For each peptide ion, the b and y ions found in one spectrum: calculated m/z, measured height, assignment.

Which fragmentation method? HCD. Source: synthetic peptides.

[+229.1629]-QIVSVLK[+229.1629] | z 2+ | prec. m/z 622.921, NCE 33
358.229 100 b1
376.276 46 y1
471.313 48 b2
489.360 28 y2
570.381 25 b3
588.428 9 y3
657.413 10 b4
675.460 22 y4
756.482 8 b5
774.529 20 y5
869.566 5 b6
887.613 8 y6

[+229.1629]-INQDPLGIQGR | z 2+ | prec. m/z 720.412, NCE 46
175.119 36 y1
232.140 14 y2
343.254 33 b1
360.199 11 y3
457.297 27 b2
473.283 5 y4
530.305 11 y5
585.356 15 b3
643.389 4 y6
700.383 63 b4
740.441 100 y7
797.435 4 b5
910.520 4 b6
967.541 6 b7
1097.570 1 y10

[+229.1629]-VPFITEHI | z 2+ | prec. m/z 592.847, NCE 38
132.102 2 y1
269.161 83 y2
329.239 100 b1
398.203 8 y3
426.291 5 b2
499.251 9 y4
527.300 12 b7++
573.360 50 b3
686.444 30 b4
787.492 26 b5
856.456 9 y7
916.534 42 b6

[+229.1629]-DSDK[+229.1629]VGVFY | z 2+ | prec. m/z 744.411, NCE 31
182.081 2 y1
329.150 7 y2
345.197 12 b1
432.229 2 b2
452.761 12 b4++
502.295 20 b5++
530.806 45 b6++
547.256 39 b3
580.340 100 b7++
653.874 68 b8++
904.514 4 b4
941.566 28 y6
1056.593 3 y7
1060.604 5 b6
1143.625 12 y8
1159.672 5 b7

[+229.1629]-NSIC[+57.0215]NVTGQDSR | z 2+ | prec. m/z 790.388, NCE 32
175.119 9 y1
262.151 100 y2
344.213 15 b1
377.178 3 y3
431.245 15 b2
544.329 14 b3
562.258 5 y5
663.306 9 y6
704.360 9 b4
762.374 4 y7
818.403 17 b5
876.417 6 y8
917.471 19 b6
1018.519 13 b7
1036.448 15 y9
1075.540 4 b8
1149.532 8 y10
1203.599 5 b9
1236.564 12 y11
1318.626 47 b10
1405.658 5 b11

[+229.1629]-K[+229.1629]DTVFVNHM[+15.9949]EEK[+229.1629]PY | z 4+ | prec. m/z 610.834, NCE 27
182.081 26 y1
279.134 39 y2
294.218 5 b1++
351.731 39 b2++
467.275 45 b8+++
516.287 66 b9+++
521.260 11 y6++
559.301 28 b10+++
574.858 20 b6++
589.789 20 y7++
602.315 61 b11+++
631.879 100 b7++
636.392 23 y3
700.409 38 b8++
721.401 30 b12+++
765.434 20 y4
838.448 8 b10++
869.937 7 y12++
894.477 40 y5
1041.512 12 y6

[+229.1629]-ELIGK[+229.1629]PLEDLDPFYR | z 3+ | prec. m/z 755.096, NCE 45
175.119 22 y1
338.182 5 y2
359.213 31 b1
472.297 24 b2
485.251 2 y3
500.334 10 b5++
582.303 100 y4
585.381 10 b3
605.402 2 b7++
642.402 7 b4
669.924 2 b8++
727.437 10 b9++
810.414 3 y6
841.492 6 b11++
925.441 1 y7
1264.621 3 y10

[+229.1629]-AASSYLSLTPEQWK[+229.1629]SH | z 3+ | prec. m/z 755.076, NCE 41
156.077 38 y1
243.109 11 y2
301.207 12 b1
372.244 10 b2
393.727 2 y4++
457.756 2 y5++
459.276 16 b3
546.308 67 b4
570.804 8 y7++
600.367 20 y3
621.327 2 y8++
709.372 100 b5
786.446 15 y4
822.456 41 b6
909.488 42 b7
914.505 6 y5
1022.572 3 b8
1043.547 7 y6
1123.620 6 b9
1140.600 23 y7
1241.648 3 y8

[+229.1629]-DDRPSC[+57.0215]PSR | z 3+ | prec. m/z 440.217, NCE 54
175.119 100 y1
262.151 16 y2
308.666 14 b3++
345.197 64 b1
357.193 9 b4++
359.204 38 y3
400.709 4 b5++
460.224 62 b2
519.234 11 y4
606.266 23 y5
703.319 22 y6

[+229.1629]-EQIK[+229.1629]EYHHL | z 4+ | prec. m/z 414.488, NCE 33
132.102 8 y1
136.078 10 y3+++
269.161 58 y2
285.145 4 y4++
359.213 31 b1
406.220 13 y3
479.310 23 b4++
487.271 100 b2
528.295 26 y6++
543.832 12 b5++
569.283 5 y4
584.837 3 y7++
600.355 2 b3
625.363 4 b6++
693.893 5 b7++
698.326 7 y5